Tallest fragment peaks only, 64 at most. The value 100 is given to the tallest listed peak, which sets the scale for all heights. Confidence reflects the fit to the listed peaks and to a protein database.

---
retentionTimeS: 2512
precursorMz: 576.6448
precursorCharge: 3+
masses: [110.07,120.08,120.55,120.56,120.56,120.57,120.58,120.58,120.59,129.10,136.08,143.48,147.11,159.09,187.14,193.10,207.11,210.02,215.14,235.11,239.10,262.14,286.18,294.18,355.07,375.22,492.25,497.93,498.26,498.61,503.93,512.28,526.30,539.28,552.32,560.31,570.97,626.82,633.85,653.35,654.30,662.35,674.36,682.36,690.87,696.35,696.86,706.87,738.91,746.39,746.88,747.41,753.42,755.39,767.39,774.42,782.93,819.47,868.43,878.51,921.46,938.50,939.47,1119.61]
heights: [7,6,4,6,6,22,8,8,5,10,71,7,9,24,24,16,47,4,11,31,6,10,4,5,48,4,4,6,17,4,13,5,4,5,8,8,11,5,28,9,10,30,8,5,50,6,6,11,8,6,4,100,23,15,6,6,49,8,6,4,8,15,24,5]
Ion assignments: y1 +K (147.11); y2 +D (262.14); y3 +I (375.22); y4 +H (512.28); y7 +PPL (819.47); y9(2+) +QR (552.32); y10(2+) +Y (633.85); y11(2+) +N (690.87); y12(2+) +L (747.41); y12(3+) (498.61); y13(2+) +A (782.93); b2 +YA (235.11); y1-H2O (129.10); y11-NH3(2+) (682.36); y12-NH3(2+) (738.91); y13-NH3(2+) (774.42); a2 (207.11); p-NH3(3+) (570.97); immonium H (110.07); immonium Y (136.08)
Call: YALNYQRPPLHIDK (prob. 99%)
Formula: C80H122N22O21; Precursor mass error: -1.7 ppm; Explained intensity: 50%; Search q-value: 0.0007; Source protein: Mitotic chromosome and X-chromosome-associated protein mix-1 (mix-1, Q09591); Position in protein: 507-520

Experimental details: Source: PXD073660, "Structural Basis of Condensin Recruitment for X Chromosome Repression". This one is from Caenorhabditis elegans. Peptides were generated by digestion with trypsin. The mass spectrometer used for acquisition was Orbitrap Ascend.